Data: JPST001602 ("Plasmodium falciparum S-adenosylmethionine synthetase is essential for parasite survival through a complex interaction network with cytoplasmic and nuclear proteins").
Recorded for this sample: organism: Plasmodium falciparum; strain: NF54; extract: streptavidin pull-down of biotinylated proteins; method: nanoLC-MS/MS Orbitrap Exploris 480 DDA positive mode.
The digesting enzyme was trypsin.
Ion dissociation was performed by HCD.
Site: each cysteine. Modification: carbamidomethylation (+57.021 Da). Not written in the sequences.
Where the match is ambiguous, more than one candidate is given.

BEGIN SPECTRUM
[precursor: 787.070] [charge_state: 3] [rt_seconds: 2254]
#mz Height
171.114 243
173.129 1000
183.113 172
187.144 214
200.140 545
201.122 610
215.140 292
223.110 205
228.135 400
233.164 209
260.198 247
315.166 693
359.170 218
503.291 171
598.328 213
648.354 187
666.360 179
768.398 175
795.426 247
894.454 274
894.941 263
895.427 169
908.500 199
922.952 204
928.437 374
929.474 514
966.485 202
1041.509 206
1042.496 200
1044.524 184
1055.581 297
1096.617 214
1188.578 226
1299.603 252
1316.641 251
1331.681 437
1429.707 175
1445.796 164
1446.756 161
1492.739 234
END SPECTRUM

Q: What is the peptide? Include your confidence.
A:
* SLNISGPFNIQFICHQNEIK (0.99)

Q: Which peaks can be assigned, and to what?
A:
173.129 a(2)
315.166 b(3)
201.122 b(2)
200.140 int(LN-CO)
228.135 int(LN)
928.437 y(7)
894.454 y(14)(2+)
1299.603 y(10)-NH3
1316.641 y(10)
260.198 y(2)
1188.578 y(9)
359.170 int(PFN)
1041.509 y(8)
922.952 y(15)(2+)
966.485 y(16)(2+)
1429.707 y(11)
768.398 y(6)
183.113 b(2)-H2O
503.291 y(4)